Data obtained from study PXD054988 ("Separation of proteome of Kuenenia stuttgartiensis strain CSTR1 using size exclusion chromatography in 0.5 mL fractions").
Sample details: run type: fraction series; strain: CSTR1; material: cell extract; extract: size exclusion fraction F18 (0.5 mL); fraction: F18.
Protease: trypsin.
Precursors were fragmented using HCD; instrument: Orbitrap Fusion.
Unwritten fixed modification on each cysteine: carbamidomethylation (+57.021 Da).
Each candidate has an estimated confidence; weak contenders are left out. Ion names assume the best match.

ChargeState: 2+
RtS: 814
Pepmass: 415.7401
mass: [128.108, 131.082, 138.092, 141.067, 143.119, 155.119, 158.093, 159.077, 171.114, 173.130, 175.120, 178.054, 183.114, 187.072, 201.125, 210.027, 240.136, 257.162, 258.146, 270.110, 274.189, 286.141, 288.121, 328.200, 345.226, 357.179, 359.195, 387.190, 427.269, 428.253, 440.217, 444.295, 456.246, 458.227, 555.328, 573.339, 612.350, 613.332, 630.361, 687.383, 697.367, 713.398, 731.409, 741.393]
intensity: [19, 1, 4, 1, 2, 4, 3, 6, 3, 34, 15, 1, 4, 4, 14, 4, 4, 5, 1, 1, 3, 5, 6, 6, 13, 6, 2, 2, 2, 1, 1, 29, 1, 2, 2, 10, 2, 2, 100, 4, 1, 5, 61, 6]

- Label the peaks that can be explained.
  y1 = 175.120, y2 = 274.189, y3 = 345.226, y4 = 444.295, y5 = 573.339, y6 = 630.361, y7 = 731.409, b2 = 201.125, b3 = 258.146, b4 = 387.190, y1-NH3 = 158.093, y2-NH3 = 257.162, y3-NH3 = 328.200, y4-NH3 = 427.269, y5-H2O = 555.328, y6-H2O = 612.350, y6-NH3 = 613.332, y7-H2O = 713.398, b2-H2O = 183.114, b3-H2O = 240.136, a2 = 173.130, a4 = 359.195, int TG-CO = 131.082, int TG-H2O = 141.067, int VA-CO = 143.119, int TG = 159.077, int VA = 171.114, int GE = 187.072, int TGE-H2O = 270.110, int GEV = 286.141, int TGE = 288.121, int GEVA = 357.179

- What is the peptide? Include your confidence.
  VTGEVAVR, probability 0.99

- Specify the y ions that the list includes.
  y1, y2, y3, y4, y5, y6 and y7.